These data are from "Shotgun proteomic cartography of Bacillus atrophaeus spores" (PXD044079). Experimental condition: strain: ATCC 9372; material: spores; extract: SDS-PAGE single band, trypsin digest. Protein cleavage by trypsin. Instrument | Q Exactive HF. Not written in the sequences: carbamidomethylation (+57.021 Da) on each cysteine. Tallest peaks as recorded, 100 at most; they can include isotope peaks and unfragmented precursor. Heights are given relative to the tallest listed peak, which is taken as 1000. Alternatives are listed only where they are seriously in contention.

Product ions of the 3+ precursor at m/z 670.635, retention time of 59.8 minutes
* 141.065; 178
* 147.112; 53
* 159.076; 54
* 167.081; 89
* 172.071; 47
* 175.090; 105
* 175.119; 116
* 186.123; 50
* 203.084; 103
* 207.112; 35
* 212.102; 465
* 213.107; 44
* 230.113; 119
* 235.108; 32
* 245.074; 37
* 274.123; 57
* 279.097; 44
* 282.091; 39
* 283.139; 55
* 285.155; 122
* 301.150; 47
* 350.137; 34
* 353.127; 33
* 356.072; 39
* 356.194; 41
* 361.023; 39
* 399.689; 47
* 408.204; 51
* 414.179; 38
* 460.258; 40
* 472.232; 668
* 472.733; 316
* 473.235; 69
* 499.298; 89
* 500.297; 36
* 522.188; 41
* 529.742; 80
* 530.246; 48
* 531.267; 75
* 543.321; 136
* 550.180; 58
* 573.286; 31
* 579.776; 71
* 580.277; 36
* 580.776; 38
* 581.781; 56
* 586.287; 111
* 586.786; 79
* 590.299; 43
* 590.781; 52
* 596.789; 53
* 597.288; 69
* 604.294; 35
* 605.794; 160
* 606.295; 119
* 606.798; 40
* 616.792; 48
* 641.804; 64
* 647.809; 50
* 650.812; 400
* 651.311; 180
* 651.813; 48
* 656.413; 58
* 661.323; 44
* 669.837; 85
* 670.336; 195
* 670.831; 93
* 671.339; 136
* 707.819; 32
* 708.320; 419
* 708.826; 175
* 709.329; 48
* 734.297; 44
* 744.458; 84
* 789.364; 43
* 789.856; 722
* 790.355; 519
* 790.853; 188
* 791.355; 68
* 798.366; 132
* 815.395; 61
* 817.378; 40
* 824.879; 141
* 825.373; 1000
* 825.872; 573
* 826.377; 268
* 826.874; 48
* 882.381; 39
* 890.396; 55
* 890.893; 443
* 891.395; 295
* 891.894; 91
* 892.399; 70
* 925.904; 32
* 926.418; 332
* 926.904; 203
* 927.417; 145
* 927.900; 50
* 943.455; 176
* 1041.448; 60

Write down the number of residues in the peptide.
18 residues in total.

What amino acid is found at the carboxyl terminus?
R = arginine.

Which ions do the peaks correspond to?
175.119 → y1 +R
460.258 → y3 +RE
815.395 → y6 +PEE
408.204 → y6++
943.455 → y8 +GA
472.232 → y8++
529.742 → y9++ +D
586.287 → y10++ +I
650.812 → y11++ +Q(deam)
708.320 → y12++ +D
789.856 → y13++ +Y
825.373 → y14++ +A
890.893 → y15++ +M
926.418 → y16++ +A
159.076 → b2 +GT
230.113 → b3 +A
798.366 → y6-NH3
399.689 → y6-NH3++
1041.448 → y9-NH3
641.804 → y11-H2O++
882.381 → y15-NH3++
141.065 → b2-H2O
212.102 → b3-H2O
414.179 → b5-H2O
175.090 → int(AM-CO)
203.084 → int(AM)
207.112 → int(AY-CO)
235.108 → int(AY)
245.074 → int(DQ(deam))
274.123 → int(AMA)
279.097 → int(YD)
213.107 → b3-H2O 13C
472.733 → y8++ 13C
473.235 → y8++ 13C2
530.246 → y9++ 13C
586.786 → y10++ 13C
651.311 → y11++ 13C
651.813 → y11++ 13C2
708.826 → y12++ 13C
709.329 → y12++ 13C2
790.355 → y13++ 13C
790.853 → y13++ 13C2
791.355 → y13++ 13C3
825.872 → y14++ 13C
826.377 → y14++ 13C2
826.874 → y14++ 13C3
891.395 → y15++ 13C
891.894 → y15++ 13C2
892.399 → y15++ 13C3

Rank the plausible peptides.
GTAMAYDQ(deam)IDGAPEERER
Probability correct: 0.99
Close rivals: nothing close

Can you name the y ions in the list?
y1, y3, y6, y8, y9, y10, y11, y12, y13, y14, y15 and y16.

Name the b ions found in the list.
b2 and b3.